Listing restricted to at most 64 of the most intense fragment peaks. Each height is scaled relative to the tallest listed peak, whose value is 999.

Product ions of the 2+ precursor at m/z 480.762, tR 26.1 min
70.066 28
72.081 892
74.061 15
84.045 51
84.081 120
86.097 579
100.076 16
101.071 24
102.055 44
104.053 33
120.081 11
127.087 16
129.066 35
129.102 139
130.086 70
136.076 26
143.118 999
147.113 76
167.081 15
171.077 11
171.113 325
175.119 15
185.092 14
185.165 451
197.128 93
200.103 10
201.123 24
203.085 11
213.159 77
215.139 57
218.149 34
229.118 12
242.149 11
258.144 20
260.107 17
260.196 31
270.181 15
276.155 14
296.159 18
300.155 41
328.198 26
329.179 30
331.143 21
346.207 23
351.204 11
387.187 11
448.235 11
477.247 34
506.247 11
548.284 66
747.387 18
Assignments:
147.113	y(1)
218.149	y(2)
346.207	y(3)
477.247	y(4)
548.284	y(5)
171.113	b(2)
300.155	b(3)
129.102	y(1)-18
130.086	y(1)-17
201.123	y(2)-17
328.198	y(3)-18
329.179	y(3)-17
143.118	a(2)
200.103	int(QA)
203.085	int(AM)
229.118	int(VE)
260.107	int(MQ)
331.143	int(AMQ)
72.081	imm(V)
84.045	imm(E-18)
84.081	imm(K-17)
86.097	imm(L/I)
101.071	imm(Q)
102.055	imm(E)
104.053	imm(M)
Sequences that fit:
  AVEIAMQAK - 99%
Matched intensity: 78%
Cleavages seen: 7 of 8
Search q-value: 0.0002
Source protein: Aspartokinase (BG04_1055, A0A0B6ADD9)
Protein positions: 220-228
Taxon: Priestia megaterium
Order not fixed by the main ion series: A1-V2

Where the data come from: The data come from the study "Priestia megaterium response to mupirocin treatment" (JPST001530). Sample organism: Priestia megaterium NBRC 15308 = ATCC 14581. Sample details: strain: NBRC 15308 (ATCC 14581). Protease used: trypsin. Acquired on Q Exactive.